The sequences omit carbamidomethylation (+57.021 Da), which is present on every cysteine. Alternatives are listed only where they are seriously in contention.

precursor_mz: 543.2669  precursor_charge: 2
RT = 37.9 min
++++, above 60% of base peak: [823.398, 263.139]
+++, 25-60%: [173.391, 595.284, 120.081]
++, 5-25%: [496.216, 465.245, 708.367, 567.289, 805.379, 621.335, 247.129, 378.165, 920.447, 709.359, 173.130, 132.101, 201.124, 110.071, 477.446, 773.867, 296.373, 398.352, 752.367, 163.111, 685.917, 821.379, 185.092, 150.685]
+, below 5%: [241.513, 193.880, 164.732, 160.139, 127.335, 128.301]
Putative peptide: DSGVHVLDPF
Est. probability: 99%
Lower-ranked matches: none
Precursor mass error: +0.3 ppm
Matched intensity: 66%
Cleavages seen: 5 of 9
Stretches of unproven order: D1-H5
Assignments: b8 at 823.40; y2 at 263.14; b6 at 595.28; Imm-F at 120.08; b5 at 496.22; internal HVLD at 465.25; b7 at 708.37; a6 at 567.29; b8-H2O at 805.38; y3 at 378.17; b9 at 920.45; y6-H2O at 709.36; Imm-H at 110.07

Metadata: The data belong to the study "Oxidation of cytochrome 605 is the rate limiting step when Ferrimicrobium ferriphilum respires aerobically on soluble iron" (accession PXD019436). The sample was sourced from Ferrimicrobium acidiphilum DSM 19497. Recorded for this sample: run type: fraction series; strain: DSM 19497; material: cells; fraction: basic reverse phase fraction 06. Proteolysis was carried out with trypsin. Fragmentation was carried out by HCD, with Orbitrap Fusion as the instrument.